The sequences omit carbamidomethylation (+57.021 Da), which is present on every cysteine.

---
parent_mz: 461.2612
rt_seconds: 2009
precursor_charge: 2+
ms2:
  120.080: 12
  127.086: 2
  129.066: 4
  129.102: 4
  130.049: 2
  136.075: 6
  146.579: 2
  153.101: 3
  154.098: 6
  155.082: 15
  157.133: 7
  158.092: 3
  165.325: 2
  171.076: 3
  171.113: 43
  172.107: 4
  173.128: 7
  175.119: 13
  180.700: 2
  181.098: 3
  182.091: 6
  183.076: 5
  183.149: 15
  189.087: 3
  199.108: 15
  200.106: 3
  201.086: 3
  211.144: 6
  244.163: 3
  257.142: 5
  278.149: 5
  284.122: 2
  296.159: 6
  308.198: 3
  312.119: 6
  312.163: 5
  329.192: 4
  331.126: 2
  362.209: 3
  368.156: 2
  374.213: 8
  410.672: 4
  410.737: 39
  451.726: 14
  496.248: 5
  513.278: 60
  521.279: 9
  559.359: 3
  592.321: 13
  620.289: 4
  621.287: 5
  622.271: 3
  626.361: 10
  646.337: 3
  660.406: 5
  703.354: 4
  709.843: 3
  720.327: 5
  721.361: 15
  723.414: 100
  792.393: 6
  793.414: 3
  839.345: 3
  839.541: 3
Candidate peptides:
1) TPPLPSPGR, very high
Modified residues: none; Chemical formula: C41H68N12O12; Precursor error: -0.1 ppm; Cleavages seen: 6 of 8; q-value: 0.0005; Protein's organism: Homo sapiens; Neutral mass: 920.508 Da
Annotated peaks: 127.086 is PG-CO internal; 155.082 is PG internal; 158.092 is y(1)-NH3; 171.113 is a(2); 175.119 is y(1); 181.098 is b(2)-H2O; 183.149 is PL-CO internal; 199.108 is b(2); 200.106 is y(4)-NH3++; 211.144 is PL internal; 257.142 is y(5)++; 278.149 is b(3)-H2O; 296.159 is b(3); 308.198 is PPL internal; 312.163 is y(3)-NH3; 329.192 is y(3); 362.209 is y(7)++; 410.737 is y(8)++; 496.248 is y(5)-NH3; 513.278 is y(5); 626.361 is y(6); 723.414 is y(7)

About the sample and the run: The sample is from Homo sapiens. Sample conditions: material: L-PRF conditioned medium; extract: conditioned medium, 3 kDa ultrafiltration. Proteolysis: trypsin. Fragmentation by HCD; spectra measured on LTQ Orbitrap Elite.